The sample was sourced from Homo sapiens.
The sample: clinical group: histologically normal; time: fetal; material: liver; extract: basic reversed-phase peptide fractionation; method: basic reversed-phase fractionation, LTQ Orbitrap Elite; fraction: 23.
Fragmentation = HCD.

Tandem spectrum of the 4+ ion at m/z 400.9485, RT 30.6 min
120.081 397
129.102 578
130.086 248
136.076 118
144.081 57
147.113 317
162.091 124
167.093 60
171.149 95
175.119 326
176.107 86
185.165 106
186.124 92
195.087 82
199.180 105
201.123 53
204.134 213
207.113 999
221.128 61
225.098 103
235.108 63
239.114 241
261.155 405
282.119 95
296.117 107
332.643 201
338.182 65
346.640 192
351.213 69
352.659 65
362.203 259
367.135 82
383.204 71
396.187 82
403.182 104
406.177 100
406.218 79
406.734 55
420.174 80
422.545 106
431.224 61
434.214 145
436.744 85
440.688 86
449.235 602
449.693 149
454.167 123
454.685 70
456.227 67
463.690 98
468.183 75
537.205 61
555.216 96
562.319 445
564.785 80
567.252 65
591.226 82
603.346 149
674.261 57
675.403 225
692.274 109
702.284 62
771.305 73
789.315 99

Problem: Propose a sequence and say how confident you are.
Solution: SFTHNDSHLISTGGK
Probability: 99%

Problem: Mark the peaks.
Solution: {"120.081": "imm(F)", "129.102": "y1-H2O", "130.086": "y1-NH3", "147.113": "y1", "186.124": "y2-H2O", "201.123": "int(IS)", "204.134": "y2", "207.113": "a2", "225.098": "int(SH)", "235.108": "b2", "239.114": "int(TH)", "261.155": "y3", "338.182": "int(SHL)", "362.203": "y4", "367.135": "int(HND)", "406.734": "y8^2", "422.545": "y12^3", "431.224": "y5-H2O", "449.235": "y5", "454.167": "int(HNDS)", "454.685": "b8-H2O^2", "456.227": "y13^3", "463.690": "b8^2", "468.183": "int(THND)", "562.319": "y6", "564.785": "y11^2", "675.403": "y7", "702.284": "b6", "771.305": "b7-H2O", "789.315": "b7"}